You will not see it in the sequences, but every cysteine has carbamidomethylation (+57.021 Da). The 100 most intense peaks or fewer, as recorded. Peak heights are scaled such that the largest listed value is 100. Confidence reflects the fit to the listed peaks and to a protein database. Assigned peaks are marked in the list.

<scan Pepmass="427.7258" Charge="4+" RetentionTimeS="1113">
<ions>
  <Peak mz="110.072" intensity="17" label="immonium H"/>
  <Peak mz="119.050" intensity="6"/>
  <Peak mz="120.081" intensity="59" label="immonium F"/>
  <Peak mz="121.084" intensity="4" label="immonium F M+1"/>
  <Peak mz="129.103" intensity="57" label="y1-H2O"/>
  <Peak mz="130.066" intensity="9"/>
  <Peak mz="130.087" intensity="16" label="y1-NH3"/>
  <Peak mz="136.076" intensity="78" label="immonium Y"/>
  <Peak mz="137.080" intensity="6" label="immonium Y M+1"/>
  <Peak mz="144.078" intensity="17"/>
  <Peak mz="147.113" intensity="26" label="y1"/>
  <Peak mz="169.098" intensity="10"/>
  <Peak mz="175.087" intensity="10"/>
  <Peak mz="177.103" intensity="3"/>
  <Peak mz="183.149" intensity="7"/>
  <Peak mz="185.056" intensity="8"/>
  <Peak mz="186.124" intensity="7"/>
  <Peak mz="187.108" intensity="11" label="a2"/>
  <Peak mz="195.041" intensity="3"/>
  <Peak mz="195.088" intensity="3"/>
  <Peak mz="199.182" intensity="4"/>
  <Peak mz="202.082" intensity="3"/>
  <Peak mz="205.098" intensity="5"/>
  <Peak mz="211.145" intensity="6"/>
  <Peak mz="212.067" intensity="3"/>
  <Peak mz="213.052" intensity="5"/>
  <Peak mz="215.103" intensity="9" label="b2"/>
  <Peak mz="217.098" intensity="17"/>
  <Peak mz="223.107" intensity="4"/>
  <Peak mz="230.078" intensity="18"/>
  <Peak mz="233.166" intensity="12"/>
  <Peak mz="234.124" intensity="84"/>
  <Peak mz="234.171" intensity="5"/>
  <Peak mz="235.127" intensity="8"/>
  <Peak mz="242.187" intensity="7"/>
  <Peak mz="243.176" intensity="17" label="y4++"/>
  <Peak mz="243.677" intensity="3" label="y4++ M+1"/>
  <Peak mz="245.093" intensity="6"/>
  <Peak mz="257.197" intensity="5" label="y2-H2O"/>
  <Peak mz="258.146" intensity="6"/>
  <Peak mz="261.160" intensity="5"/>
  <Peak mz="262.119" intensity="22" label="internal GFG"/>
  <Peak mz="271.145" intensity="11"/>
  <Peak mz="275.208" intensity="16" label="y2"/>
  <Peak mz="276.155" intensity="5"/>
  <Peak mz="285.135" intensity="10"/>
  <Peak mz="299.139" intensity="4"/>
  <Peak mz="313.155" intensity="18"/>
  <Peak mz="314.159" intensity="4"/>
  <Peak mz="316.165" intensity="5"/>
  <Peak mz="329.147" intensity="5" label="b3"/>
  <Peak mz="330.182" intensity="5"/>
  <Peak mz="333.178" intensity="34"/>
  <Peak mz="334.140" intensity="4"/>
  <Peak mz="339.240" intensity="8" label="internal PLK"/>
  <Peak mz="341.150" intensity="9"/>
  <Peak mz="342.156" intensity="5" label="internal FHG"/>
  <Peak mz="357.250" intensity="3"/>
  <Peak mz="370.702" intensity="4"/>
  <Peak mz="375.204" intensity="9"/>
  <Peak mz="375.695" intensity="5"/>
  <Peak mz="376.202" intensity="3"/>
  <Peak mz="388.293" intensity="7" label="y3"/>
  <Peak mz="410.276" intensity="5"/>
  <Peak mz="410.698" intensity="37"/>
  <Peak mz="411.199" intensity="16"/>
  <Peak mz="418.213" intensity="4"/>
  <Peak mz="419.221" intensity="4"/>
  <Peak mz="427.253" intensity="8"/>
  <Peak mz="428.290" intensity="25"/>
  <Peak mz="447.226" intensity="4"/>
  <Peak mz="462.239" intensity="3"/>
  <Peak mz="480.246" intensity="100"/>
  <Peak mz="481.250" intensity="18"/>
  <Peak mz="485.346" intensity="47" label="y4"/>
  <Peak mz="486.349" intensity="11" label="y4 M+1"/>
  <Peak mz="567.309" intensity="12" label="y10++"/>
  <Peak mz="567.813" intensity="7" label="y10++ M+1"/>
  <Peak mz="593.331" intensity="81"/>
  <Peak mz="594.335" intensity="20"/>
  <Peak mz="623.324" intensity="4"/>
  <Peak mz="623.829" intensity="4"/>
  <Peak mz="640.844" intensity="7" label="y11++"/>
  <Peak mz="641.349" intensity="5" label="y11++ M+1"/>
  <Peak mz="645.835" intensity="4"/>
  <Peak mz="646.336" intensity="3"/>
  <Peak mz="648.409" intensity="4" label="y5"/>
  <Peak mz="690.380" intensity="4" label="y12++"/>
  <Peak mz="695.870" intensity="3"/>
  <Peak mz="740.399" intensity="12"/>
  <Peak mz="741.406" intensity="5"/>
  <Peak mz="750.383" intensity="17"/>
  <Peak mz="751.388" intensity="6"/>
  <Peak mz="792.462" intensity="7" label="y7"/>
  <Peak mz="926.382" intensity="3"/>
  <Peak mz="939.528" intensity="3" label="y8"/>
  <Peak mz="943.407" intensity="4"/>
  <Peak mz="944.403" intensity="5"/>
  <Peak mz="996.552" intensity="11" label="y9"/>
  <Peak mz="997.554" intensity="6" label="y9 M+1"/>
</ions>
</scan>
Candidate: VDNVFHGFGSYPLKK (confident, 99%)
Modified residues: none
Calculated monoisotopic mass: 1706.8780 Da
Error: -2.3 ppm
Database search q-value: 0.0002
Protein match: Plasmodium RESA N-terminal domain-containing protein (PF3D7_0831300, C0H4Z6)
Protein positions: 668-682
Taxon: Plasmodium falciparum
Neutral mass: 1706.874 Da
Residues whose order the peaks leave open: V1-D2, G9-S10

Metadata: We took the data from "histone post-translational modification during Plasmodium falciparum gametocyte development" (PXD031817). The analysed material came from Plasmodium falciparum 3D7. The study characterizes histone post-translational modifications in Plasmodium falciparum gametocytes across development. Histones were extracted from early (day 4, stage II), middle (day 8, stage III-IV) and late (day 12, stage V) gametocytes and analysed by mass spectrometry. Sample details: strain: 3D7; material: gametocytes; extract: acid-extracted histones, in-gel digest. Digestion was done with trypsin. Note that the instrument was Q Exactive Plus.